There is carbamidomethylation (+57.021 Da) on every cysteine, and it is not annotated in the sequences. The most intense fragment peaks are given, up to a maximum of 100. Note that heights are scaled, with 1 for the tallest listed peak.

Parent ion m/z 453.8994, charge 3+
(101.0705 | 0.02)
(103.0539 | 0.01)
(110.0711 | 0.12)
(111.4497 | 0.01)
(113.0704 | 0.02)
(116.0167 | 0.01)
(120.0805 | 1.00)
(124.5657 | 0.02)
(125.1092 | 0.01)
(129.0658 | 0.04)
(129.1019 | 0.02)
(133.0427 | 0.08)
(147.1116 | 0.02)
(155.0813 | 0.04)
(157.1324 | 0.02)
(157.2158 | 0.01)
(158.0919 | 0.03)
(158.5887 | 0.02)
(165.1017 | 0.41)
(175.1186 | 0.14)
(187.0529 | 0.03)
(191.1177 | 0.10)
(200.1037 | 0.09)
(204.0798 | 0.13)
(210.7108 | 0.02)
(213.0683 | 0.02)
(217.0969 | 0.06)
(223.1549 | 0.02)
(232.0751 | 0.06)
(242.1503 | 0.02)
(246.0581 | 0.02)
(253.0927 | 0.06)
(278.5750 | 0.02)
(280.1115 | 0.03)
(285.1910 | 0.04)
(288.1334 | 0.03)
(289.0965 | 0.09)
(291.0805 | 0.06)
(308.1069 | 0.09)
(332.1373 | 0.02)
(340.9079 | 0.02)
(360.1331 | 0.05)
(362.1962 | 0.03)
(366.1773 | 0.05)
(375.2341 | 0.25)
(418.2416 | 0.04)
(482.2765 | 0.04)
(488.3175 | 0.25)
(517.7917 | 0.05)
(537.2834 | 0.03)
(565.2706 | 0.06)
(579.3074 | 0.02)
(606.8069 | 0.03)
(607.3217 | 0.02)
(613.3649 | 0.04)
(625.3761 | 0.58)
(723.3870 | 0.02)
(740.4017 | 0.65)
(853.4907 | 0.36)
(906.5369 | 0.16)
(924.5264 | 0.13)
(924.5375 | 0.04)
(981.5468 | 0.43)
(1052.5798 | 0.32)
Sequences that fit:
- FCAGAIDHISIR (confidence 0.99)
Monoisotopic mass: 1358.6765 Da | Intensity explained: 78% | Bond coverage: 10 of 11
Peak annotations: 120.0805 -> F immonium | 740.4017 -> y6 | 625.3761 -> y5 | 981.5468 -> y9 | 853.4907 -> y7 | 1052.5798 -> y10 | 488.3175 -> y4 | 375.2341 -> y3 | 175.1186 -> y1 | 924.5264 -> y8 | 204.0798 -> internal-CA-CO | 110.0711 -> H immonium | 308.1069 -> b2 | 200.1037 -> internal-AGA | 289.0965 -> internal-CAG | 133.0427 -> C(cam) immonium | 232.0751 -> internal-CA | 253.0927 -> internal-DH | 360.1331 -> internal-CAGA | 366.1773 -> internal-IDH | 517.7917 -> y10-H2O(2+) | 482.2765 -> y9-H2O(2+) | 129.0658 -> internal-AG | 418.2416 -> y7-H2O(2+) | 158.0919 -> y1-NH3 | 606.8069 -> y11(2+) | 280.1115 -> a2 | 362.1962 -> y6-NH3(2+) | 101.0705 -> internal-AG-CO | 242.1503 -> internal-GAI

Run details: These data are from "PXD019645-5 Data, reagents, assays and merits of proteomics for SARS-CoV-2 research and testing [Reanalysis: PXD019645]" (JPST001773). Cell lysate digested and fractionated offline (about 48 fractions); fractions analysed by LC-MS/MS on an Orbitrap Fusion Lumos, processed with MaxQuant. Enzyme used for proteolysis: trypsin. Acquisition was done on Orbitrap Fusion Lumos.